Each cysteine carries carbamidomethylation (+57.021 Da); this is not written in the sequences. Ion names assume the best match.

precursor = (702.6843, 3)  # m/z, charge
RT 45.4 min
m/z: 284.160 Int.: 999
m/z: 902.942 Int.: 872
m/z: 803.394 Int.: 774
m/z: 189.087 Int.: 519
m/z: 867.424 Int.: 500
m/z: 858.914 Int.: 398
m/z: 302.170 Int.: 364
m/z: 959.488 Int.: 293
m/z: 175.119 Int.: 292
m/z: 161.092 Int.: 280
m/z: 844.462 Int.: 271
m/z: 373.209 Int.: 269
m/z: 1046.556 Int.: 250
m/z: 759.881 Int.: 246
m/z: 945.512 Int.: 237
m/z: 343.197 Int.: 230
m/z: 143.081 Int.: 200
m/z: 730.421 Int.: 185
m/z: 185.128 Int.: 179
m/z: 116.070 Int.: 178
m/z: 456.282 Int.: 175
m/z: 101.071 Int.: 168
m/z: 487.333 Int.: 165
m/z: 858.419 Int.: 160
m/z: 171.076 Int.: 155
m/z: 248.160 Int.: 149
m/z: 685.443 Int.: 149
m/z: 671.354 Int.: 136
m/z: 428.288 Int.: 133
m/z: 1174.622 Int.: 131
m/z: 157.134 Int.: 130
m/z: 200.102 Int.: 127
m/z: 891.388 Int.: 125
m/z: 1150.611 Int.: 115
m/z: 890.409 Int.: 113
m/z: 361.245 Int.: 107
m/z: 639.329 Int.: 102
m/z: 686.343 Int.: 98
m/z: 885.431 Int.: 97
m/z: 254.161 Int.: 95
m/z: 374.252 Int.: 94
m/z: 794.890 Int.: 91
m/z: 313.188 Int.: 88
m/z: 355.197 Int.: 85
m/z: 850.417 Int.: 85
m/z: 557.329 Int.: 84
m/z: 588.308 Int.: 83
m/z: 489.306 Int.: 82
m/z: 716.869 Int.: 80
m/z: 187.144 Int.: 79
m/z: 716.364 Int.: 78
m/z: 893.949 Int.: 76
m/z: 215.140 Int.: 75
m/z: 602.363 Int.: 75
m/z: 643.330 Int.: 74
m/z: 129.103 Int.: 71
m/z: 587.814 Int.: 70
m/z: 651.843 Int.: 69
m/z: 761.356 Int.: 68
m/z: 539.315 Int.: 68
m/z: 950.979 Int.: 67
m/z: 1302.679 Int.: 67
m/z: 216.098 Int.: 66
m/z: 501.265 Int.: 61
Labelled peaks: 175.119 [y1 +R], 374.252 [y3 +AK], 487.333 [y4 +I], 602.363 [y5 +D], 730.421 [y7 +GA], 844.462 [y8 +N], 945.512 [y9 +T], 1046.556 [y10 +T], 1174.622 [y11 +Q], 587.814 [y11++], 1302.679 [y12 +Q], 651.843 [y12++], 716.364 [y13++ +E], 759.881 [y14++ +S], 803.394 [y15++ +S], 867.424 [y16++ +Q], 902.942 [y17++ +A], 959.488 [y18++ +L], 189.087 [b2 +ST], 302.170 [b3 +L], 373.209 [b4 +A], 501.265 [b5 +Q], 643.330 [y12-NH3++], 794.890 [y15-NH3++], 858.419 [y16-H2O++], 858.914 [y16-NH3++], 893.949 [y17-H2O++], 950.979 [y18-NH3++], 171.076 [b2-H2O], 284.160 [b3-H2O], 355.197 [b4-H2O], 161.092 [a2], 157.134 [internal-LA-CO], 185.128 [internal-LA], 187.144 [internal-TL-CO], 200.102 [internal-AQ], 215.140 [internal-TL], 216.098 [internal-QS], 313.188 [internal-LAQ], 101.071 [imm(Q)], 716.869 [y13++ isotope]
Putative IDs:
- STLAQSSEQQTTNGADIAKR, very high, 99%
Modified residues: none; Calculated mass: 2105.0349 Da; Precursor error: -1.8 ppm; Explained intensity: 77%; Cleavages seen: 16 of 19; Measured neutral mass: 2105.031 Da; Residues whose order the peaks leave open: S1-T2, G14-A15, A18-K19

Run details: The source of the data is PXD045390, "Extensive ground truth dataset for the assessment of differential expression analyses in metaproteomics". Proteins were proteolysed with trypsin. Note that the data were acquired on Orbitrap Exploris 480 with HCD fragmentation.